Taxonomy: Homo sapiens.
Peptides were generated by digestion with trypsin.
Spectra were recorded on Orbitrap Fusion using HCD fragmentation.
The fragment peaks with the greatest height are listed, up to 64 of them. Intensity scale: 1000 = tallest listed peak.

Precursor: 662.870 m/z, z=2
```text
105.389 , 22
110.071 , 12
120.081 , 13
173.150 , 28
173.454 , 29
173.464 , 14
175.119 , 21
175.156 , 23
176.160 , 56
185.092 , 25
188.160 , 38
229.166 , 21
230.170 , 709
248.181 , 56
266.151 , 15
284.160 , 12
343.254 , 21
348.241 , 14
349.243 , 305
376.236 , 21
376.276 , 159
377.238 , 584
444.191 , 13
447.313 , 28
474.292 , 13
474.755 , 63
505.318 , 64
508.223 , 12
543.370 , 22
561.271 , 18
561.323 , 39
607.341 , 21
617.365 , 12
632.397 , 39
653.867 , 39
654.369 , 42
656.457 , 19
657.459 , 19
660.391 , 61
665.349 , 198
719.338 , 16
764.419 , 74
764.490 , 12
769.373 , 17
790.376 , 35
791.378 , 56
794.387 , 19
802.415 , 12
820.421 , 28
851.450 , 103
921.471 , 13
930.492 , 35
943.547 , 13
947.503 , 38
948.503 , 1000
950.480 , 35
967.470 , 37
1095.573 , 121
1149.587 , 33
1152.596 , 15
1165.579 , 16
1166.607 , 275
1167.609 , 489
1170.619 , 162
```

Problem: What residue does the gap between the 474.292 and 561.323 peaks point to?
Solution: The interval measures 87.031 and matches serine (S), residue mass 87.032.

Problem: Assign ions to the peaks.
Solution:
ion	m/z
F immonium	120.08
internal PS	185.09
whole tag	230.17
internal PSV-18	266.15
internal PSV	284.16
a1	349.24
y1	376.28
b1	377.24
internal PSVC[Carbamidomethyl]	444.19
b2	474.29
y6^2+	474.76
y2	505.32
b3	561.32
a4	632.40
parent-18^2+	653.87
parent-18^2+ 13C	654.37
b4	660.39
y3	665.35
y4	764.42
b5-18	802.42
b5	820.42
y5	851.45
y6-18	930.49
y6	948.50

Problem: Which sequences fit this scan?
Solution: [TMT6plex]-FPSVC[Carbamidomethyl]EK[TMT6plex]
Confidence in the match: almost certain
Close rivals: none

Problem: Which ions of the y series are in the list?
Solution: y1, y2, y3, y4, y5 and y6.

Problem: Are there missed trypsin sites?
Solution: There are none.

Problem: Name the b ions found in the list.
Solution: b1, b2, b3, b4 and b5.